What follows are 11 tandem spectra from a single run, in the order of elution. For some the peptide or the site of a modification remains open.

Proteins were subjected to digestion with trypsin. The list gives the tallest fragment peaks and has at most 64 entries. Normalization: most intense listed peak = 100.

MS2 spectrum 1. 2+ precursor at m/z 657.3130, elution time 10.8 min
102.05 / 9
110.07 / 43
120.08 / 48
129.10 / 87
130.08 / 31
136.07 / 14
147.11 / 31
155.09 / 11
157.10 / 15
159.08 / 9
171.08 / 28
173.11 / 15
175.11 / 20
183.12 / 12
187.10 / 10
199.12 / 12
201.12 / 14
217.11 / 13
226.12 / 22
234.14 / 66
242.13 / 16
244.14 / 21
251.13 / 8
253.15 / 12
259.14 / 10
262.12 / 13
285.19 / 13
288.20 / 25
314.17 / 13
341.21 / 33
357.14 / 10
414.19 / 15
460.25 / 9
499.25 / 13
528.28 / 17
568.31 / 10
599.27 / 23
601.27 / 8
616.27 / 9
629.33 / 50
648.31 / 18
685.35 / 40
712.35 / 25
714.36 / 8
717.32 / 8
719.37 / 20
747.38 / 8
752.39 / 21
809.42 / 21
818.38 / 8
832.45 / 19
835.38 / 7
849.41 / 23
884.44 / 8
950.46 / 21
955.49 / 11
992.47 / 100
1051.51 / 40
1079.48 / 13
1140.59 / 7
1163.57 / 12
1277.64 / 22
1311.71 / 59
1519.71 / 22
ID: NFTTHLSYDSK with an M+1 precursor [0.99]
What each peak is: {"110.07": "imm. H", "120.08": "imm. F", "136.07": "imm. Y", "262.12": "b2", "599.27": "y5", "601.27": "b5", "712.35": "y6", "714.36": "b6", "849.41": "y7", "950.46": "y8", "1051.51": "y9", "1079.48": "b9"}

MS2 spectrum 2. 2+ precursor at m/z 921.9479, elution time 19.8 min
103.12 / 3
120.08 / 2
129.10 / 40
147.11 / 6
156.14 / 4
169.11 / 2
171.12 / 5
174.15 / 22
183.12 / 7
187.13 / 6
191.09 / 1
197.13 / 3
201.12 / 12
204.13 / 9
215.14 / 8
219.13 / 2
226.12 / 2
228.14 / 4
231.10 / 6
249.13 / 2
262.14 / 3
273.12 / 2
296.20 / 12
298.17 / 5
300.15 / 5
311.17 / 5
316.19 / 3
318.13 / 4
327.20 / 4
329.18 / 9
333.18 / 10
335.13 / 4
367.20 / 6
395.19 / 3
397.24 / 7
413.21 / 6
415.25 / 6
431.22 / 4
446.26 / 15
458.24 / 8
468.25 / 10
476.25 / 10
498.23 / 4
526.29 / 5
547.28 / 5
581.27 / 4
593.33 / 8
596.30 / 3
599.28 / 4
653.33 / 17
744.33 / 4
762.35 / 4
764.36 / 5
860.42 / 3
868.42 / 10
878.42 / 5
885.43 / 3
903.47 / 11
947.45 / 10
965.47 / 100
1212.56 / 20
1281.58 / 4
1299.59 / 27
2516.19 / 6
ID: VTITESGW(kyn)PSQGQTYGK [0.90]
What each peak is: {"129.10": "y1-H2O", "147.11": "y1", "183.12": "b2-H2O", "197.13": "internal TI-H2O", "201.12": "b2", "204.13": "y2", "215.14": "internal TI", "231.10": "internal TE", "273.12": "internal SQG", "296.20": "b3-H2O", "316.19": "internal TIT", "318.13": "internal TES", "335.13": "internal SGW(kyn)", "367.20": "y3", "415.25": "b4", "468.25": "y4", "498.23": "internal PSQGQ", "526.29": "b5-H2O", "596.30": "y5", "599.28": "internal PSQGQT", "653.33": "y6", "764.36": "y7-NH3", "860.42": "b8-H2O", "868.42": "y8", "878.42": "b8", "947.45": "y9-H2O", "965.47": "y9", "1212.56": "y11", "1281.58": "y12-H2O", "1299.59": "y12"}

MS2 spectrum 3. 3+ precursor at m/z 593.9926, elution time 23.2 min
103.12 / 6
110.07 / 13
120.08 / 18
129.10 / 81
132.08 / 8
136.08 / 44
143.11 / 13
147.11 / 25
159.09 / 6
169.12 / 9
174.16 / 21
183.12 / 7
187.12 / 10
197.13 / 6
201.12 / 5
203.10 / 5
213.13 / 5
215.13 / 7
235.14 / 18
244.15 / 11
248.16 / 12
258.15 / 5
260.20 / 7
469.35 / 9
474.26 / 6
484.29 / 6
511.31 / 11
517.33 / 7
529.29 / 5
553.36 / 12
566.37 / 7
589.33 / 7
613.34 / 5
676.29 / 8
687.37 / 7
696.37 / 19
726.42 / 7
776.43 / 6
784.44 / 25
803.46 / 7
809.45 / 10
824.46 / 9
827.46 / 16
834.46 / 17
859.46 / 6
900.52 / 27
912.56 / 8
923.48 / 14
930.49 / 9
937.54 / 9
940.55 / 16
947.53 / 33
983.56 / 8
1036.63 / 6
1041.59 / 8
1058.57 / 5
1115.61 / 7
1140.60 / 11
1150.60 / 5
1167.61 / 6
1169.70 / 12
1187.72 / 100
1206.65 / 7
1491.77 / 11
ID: INSEDLAVLKPSDHLK with an M+1 precursor [0.85] / none of these [0.15]
What each peak is: {"110.07": "imm. H", "129.10": "y1-H2O", "147.11": "y1", "260.20": "y2", "696.37": "y6", "776.43": "y14^2+", "824.46": "y7", "937.54": "y8", "1036.63": "y9"}

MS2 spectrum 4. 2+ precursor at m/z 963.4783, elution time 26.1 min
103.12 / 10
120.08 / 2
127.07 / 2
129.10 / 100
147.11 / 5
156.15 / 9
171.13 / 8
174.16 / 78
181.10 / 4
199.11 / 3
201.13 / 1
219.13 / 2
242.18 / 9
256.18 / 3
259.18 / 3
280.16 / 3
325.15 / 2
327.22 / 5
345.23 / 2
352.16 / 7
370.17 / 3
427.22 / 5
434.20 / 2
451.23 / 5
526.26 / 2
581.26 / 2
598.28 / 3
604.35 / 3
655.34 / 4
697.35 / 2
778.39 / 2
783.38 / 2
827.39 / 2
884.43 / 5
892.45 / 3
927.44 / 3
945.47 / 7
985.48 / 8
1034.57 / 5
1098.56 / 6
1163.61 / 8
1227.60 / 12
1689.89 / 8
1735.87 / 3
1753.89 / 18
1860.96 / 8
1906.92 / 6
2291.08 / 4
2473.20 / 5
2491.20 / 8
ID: GNPTVEVELTTEKGM(ox)FR with an M+2 precursor [0.90]
What each peak is: {"120.08": "imm. F", "352.16": "b4-H2O", "370.17": "b4", "451.23": "b5-H2O", "598.28": "b6", "697.35": "b7", "783.38": "y6", "884.43": "y7", "985.48": "y8", "1034.57": "y9-CH4SO", "1098.56": "y9", "1163.61": "y10-CH4SO", "1227.60": "y10", "1735.87": "y15-NH3"}

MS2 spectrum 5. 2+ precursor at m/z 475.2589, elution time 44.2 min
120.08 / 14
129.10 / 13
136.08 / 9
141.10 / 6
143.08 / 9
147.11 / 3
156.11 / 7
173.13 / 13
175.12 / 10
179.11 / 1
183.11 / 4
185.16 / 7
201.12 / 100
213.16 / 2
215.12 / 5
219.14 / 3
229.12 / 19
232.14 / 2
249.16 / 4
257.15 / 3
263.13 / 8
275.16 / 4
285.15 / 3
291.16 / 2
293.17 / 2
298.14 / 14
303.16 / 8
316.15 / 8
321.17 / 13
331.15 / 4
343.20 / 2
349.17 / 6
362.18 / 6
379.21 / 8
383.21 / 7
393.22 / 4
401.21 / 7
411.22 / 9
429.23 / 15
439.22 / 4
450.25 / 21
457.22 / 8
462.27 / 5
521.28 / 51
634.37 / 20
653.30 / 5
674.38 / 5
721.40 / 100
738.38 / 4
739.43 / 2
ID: DISLAAFGR [0.95]
What each peak is: {"120.08": "imm. F", "143.08": "internal AA", "175.12": "y1", "201.12": "a2", "229.12": "b2", "232.14": "y2", "298.14": "b3-H2O", "316.15": "b3", "343.20": "internal SLAA", "362.18": "y3-NH3", "379.21": "y3", "411.22": "b4-H2O", "429.23": "b4", "450.25": "y4", "521.28": "y5", "634.37": "y6", "721.40": "y7"}

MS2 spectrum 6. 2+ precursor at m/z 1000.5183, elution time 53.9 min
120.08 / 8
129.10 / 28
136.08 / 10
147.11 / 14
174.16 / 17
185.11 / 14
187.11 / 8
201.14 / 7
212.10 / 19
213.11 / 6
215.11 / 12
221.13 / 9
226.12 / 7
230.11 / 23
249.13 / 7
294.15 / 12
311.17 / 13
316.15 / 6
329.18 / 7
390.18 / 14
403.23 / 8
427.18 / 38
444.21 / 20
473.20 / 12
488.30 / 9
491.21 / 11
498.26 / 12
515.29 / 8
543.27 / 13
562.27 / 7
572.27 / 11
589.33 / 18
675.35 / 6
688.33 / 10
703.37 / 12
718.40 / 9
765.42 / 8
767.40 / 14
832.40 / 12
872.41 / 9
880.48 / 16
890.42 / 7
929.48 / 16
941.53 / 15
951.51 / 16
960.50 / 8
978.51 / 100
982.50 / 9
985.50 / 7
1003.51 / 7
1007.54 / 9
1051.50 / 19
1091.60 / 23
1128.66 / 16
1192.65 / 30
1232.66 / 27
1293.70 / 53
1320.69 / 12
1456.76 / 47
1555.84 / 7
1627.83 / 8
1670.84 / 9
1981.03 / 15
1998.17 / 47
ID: QTVDVYTTLPYETVLEK with an M+1 precursor [0.99]
What each peak is: {"136.08": "imm. Y", "147.11": "y1", "212.10": "b2-H2O", "230.11": "b2", "311.17": "b3-H2O", "316.15": "internal TVD", "329.18": "b3", "427.18": "b4-NH3", "444.21": "b4", "488.30": "y4", "491.21": "internal PYET", "543.27": "b5", "688.33": "b6-H2O", "703.37": "internal PYETVL", "718.40": "y6", "890.42": "b8-H2O", "960.50": "y8-H2O", "978.51": "y8", "1003.51": "b9-H2O", "1091.60": "y9", "1192.65": "y10", "1293.70": "y11", "1456.76": "y12", "1555.84": "y13", "1670.84": "y14"}

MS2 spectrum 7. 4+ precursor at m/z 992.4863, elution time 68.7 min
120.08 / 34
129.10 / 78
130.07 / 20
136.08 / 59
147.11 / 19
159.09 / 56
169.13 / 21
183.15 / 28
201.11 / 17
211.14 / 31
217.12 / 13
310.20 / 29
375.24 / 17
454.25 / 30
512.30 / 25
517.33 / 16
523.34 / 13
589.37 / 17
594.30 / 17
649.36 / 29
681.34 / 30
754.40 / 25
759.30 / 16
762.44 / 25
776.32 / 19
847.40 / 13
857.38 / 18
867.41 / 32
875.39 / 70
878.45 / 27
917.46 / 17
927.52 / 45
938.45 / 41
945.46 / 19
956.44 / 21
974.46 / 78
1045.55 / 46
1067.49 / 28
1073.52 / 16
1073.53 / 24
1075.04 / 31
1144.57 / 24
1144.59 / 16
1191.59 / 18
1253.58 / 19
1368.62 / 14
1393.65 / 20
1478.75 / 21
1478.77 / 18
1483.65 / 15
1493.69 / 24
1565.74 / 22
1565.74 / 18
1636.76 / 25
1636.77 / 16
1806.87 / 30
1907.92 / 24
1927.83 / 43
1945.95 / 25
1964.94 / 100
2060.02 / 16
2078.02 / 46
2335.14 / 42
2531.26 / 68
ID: VQDW(diox)TNVVVAYEPVWAIGTGLAATSDDAQDIHHSIR [0.80] / none of these [0.20]
What each peak is: {"136.08": "imm. Y", "159.09": "imm. W", "217.12": "y5^3+", "375.24": "y3", "454.25": "internal PVWA", "512.30": "y4", "649.36": "y5", "759.30": "b6-NH3", "762.44": "y6", "776.32": "b6", "847.40": "a7", "857.38": "b7-H2O", "875.39": "b7", "945.46": "y18-H2O^2+", "956.44": "b8-H2O", "974.46": "b8", "1073.53": "b9", "1075.04": "y21^2+", "1144.57": "b10", "1191.59": "y10", "1393.65": "y12", "1565.74": "y14", "1636.77": "y15", "1806.87": "y17", "1907.92": "y18", "1964.94": "y19", "2060.02": "b18", "2078.02": "y20", "2335.14": "y22", "2531.26": "y24"}

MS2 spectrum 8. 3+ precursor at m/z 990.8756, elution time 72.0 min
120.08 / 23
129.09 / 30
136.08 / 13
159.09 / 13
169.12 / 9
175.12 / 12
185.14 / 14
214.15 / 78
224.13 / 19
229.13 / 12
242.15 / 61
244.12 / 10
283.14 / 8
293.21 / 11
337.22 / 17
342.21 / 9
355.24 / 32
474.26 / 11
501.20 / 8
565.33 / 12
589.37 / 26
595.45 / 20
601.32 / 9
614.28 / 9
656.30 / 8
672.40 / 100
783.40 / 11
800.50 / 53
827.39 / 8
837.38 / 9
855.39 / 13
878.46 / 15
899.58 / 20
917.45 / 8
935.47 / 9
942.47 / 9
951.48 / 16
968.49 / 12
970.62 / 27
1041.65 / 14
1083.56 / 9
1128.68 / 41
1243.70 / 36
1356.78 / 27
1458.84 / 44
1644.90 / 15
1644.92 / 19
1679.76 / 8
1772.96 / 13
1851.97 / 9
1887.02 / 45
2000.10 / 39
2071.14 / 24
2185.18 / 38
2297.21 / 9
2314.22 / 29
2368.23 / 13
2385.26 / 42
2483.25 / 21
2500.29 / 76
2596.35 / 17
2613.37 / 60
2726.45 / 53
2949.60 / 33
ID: QIIIDAESALNQWTLDSAVVKPSLSIR with an M+3 precursor [0.80] / QIIIDAESALN(deam)QWTLDSAVVKPSLSIR with an M+2 precursor [0.05] / none of these [0.15]
The extra dalton could be deamidation or an isotope peak.
What each peak is (first sequence): {"159.09": "imm. W", "175.12": "y1", "214.15": "a2", "242.15": "b2", "337.22": "b3-H2O", "355.24": "b3", "565.33": "b5-H2O", "672.40": "y6", "800.50": "y7", "2185.18": "y20", "2297.21": "y21-NH3", "2314.22": "y21", "2368.23": "y22-NH3", "2385.26": "y22", "2483.25": "y23-NH3", "2500.29": "y23", "2596.35": "y24-NH3", "2613.37": "y24", "2726.45": "y25"}

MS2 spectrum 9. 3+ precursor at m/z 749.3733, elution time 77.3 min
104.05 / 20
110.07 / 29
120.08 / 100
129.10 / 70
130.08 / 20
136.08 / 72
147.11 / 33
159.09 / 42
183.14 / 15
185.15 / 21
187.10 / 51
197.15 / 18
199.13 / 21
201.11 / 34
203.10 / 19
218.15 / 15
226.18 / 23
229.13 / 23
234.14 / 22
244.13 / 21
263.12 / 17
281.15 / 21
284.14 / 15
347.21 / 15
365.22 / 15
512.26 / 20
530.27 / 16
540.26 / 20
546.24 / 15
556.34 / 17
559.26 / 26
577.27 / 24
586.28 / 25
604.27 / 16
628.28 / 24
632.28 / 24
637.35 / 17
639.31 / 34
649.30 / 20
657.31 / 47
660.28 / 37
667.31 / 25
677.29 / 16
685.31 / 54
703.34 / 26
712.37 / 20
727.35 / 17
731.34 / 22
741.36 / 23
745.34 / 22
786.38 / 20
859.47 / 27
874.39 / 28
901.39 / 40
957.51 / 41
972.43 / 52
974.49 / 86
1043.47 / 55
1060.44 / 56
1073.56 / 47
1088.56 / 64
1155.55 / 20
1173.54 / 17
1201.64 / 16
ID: KLLPWFDGMLAADEEYFAK with an M+2 precursor [0.99]
What each peak is: {"104.05": "imm. M", "120.08": "imm. F", "136.08": "imm. Y", "147.11": "y1", "218.15": "y2", "347.21": "y3-H2O", "365.22": "y3", "546.24": "internal PWFD", "639.31": "y5-H2O", "657.31": "y5", "786.38": "y6", "901.39": "y7", "957.51": "b8", "972.43": "y8", "1043.47": "y9", "1088.56": "b9", "1201.64": "b10"}

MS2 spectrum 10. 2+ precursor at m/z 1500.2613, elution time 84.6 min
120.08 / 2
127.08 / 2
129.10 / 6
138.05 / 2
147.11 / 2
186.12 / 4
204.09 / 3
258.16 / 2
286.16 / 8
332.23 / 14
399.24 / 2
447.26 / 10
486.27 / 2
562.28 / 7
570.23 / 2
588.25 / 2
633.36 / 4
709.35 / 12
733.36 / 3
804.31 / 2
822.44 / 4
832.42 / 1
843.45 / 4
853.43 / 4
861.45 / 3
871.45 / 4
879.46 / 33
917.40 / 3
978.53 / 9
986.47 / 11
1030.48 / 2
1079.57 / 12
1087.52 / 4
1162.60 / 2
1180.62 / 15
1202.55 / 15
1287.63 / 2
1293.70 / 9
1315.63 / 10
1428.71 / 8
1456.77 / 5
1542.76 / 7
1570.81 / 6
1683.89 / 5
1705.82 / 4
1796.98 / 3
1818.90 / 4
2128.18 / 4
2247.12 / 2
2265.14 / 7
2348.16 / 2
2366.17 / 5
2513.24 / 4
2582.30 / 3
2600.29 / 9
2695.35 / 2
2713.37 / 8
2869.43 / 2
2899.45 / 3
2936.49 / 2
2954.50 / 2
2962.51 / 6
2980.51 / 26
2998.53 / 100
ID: VWLSFTHDTDILNYLTTVGLFDDGKK with an M+1 precursor [0.99]
What each peak is: {"129.10": "y1-H2O", "147.11": "y1", "258.16": "a2", "286.16": "b2", "332.23": "y3", "399.24": "b3", "447.26": "y4", "486.27": "b4", "562.28": "y5", "709.35": "y6", "822.44": "y7", "843.45": "a7", "861.45": "y8-H2O", "871.45": "b7", "879.46": "y8", "978.53": "y9", "986.47": "b8", "1079.57": "y10", "1087.52": "b9", "1162.60": "y11-H2O", "1180.62": "y11", "1202.55": "b10", "1287.63": "a11", "1293.70": "y12", "1315.63": "b11", "1428.71": "b12", "1456.77": "y13", "1542.76": "b13", "1570.81": "y14", "1683.89": "y15", "1705.82": "b14", "1796.98": "y16", "1818.90": "b15", "2247.12": "y20-H2O", "2265.14": "y20", "2348.16": "y21-H2O", "2366.17": "y21", "2513.24": "y22", "2600.29": "y23", "2695.35": "y24-H2O", "2713.37": "y24", "2899.45": "y25", "2998.53": "parent"}

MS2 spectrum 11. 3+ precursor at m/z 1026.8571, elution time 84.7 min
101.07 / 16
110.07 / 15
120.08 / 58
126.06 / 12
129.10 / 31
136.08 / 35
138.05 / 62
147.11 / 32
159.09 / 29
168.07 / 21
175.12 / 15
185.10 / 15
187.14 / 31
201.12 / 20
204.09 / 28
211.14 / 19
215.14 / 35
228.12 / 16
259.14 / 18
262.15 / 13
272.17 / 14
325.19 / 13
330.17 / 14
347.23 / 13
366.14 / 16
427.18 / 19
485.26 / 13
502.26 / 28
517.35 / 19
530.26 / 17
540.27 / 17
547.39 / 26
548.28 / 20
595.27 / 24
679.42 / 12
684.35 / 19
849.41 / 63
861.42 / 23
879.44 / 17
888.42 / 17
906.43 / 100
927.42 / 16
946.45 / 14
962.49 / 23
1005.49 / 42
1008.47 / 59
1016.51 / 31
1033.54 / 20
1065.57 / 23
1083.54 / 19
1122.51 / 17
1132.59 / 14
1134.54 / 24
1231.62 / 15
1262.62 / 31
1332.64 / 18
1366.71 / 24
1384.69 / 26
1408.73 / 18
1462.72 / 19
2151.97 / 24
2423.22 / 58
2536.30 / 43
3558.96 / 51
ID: SLEFAIAQGQWLASLSIQEVGPSYPTER with an M+1 precursor [0.90]
What each peak is: {"101.07": "imm. Q", "120.08": "imm. F", "136.08": "imm. Y", "175.12": "y1", "201.12": "b2", "502.26": "y4", "530.26": "b5-H2O", "548.28": "b5", "849.41": "y7", "888.42": "y8-H2O", "906.43": "y8", "1005.49": "y9", "1134.54": "y10", "1231.62": "b11", "1462.72": "y13"}